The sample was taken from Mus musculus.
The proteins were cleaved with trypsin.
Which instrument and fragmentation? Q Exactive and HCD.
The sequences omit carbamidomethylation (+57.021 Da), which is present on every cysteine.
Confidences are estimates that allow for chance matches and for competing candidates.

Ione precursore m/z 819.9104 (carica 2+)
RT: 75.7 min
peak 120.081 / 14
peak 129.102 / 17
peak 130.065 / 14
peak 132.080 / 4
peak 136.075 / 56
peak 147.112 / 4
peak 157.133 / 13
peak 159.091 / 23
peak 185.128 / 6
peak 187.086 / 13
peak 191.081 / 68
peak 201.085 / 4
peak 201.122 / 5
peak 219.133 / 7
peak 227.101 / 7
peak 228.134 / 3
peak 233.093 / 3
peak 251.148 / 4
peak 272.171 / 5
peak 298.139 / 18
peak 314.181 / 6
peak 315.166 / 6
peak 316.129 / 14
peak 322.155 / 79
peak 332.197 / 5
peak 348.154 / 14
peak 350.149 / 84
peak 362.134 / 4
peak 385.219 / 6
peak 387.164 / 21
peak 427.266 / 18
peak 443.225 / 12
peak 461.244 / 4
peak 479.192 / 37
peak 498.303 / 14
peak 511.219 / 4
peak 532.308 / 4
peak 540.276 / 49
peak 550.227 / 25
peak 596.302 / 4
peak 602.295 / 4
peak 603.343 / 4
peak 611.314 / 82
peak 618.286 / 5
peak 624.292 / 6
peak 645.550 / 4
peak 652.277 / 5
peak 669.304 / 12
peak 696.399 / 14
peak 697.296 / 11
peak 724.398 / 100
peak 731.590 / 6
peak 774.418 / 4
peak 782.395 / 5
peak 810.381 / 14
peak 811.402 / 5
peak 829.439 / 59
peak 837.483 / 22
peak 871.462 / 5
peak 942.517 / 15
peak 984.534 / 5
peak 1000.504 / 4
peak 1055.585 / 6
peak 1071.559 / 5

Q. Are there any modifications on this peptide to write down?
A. Yes. Mods: a diglycine remnant of ubiquitin on K10.

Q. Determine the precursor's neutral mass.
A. Subtract 1.00728 from the m/z and multiply the result by 2: 1637.806 Da.

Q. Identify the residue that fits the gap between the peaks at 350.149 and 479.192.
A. That is a gap of 129.043, so it matches glutamate (E) (residue mass 129.043).

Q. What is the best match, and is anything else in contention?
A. YWEAFLPEAK(gg)AIS, probability 99%

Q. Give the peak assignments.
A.
internal PEAK(gg)AI 724.40
b2 350.15
internal PEAK(gg)A 611.31
a2 322.16
y7 829.44
Y immonium 136.08
internal PEAK(gg) 540.28
b3 479.19
b4 550.23
W immonium 159.09
internal WEA 387.16
internal K(gg)AI 427.27
internal PEA 298.14
y8 942.52
F immonium 120.08
b6 810.38
internal EAF 348.15
internal AK(gg)AI 498.30
internal WE 316.13
internal AI-CO 157.13
a5 669.30
internal EAK(gg) 443.23
b5 697.30
internal PE 227.10
y2 219.13
internal AI 185.13
internal AK(gg) 314.18
internal AK(gg)A 385.22
prec-NH3²⁺ 811.40
internal AFL 332.20
y2-H2O 201.12
y5 603.34
internal EA 201.09
y4 532.31

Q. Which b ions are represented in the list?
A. b2, b3, b4, b5 and b6.